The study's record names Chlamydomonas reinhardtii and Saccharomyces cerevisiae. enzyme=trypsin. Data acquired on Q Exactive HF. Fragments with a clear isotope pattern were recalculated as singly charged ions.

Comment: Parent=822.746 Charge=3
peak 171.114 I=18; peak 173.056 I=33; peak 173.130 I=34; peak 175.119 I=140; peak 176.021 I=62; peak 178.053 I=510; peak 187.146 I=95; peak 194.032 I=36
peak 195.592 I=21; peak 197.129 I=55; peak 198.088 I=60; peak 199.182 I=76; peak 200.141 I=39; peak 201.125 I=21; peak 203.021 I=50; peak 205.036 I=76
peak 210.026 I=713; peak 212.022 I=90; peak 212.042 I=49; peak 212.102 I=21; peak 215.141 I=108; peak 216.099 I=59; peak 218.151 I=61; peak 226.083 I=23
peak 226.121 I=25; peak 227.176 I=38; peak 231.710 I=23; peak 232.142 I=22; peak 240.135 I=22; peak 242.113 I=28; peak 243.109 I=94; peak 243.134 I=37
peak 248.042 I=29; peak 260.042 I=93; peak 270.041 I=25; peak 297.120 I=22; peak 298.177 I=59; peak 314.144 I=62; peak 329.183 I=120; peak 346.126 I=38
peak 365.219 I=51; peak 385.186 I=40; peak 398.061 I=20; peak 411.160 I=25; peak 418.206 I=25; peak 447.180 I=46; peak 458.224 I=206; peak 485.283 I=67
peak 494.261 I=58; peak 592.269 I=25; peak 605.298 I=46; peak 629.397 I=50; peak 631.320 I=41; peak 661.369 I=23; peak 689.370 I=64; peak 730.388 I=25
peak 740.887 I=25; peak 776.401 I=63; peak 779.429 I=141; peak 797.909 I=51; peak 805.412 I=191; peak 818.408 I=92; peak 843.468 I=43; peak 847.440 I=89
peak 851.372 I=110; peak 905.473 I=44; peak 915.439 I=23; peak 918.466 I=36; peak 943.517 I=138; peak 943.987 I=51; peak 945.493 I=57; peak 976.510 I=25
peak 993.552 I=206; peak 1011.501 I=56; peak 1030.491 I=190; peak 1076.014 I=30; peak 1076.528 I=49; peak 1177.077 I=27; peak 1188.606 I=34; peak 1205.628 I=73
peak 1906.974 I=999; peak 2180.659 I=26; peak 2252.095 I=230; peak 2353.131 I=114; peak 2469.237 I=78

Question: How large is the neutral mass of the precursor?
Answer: Subtract 1.00728 from the m/z and multiply the result by 3: 2465.216 Da.

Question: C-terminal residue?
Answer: Residue: arginine (R).

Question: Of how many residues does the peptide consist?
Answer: Its length is 21 residues.

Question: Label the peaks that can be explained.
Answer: 175.119 y1, 993.552 y8, 1205.628 y10, 740.887 y12^2, 797.909 y13^2, 905.473 y15^2, 1906.974 y16, 1011.501 y17^2, 1076.014 y18^2, 2252.095 y19, 2353.131 y20, 1177.077 y20^2, 215.141 b2, 661.369 y5-H2O, 976.510 y8-NH3, 1188.606 y10-NH3, 945.493 y16-NH3^2, 197.129 b2-H2O, 298.177 b3-H2O, 187.146 a2, 346.126 int TED

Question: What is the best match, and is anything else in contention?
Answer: ITTEDPSKNFQPDTGRLEVYR (confidence 99%)

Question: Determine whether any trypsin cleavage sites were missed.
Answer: Total missed: 2 (after K8 and R16).

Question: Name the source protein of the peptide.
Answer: Pyruvate carboxylase 2 (PYC2, P32327, Saccharomyces cerevisiae), residues 363 to 383.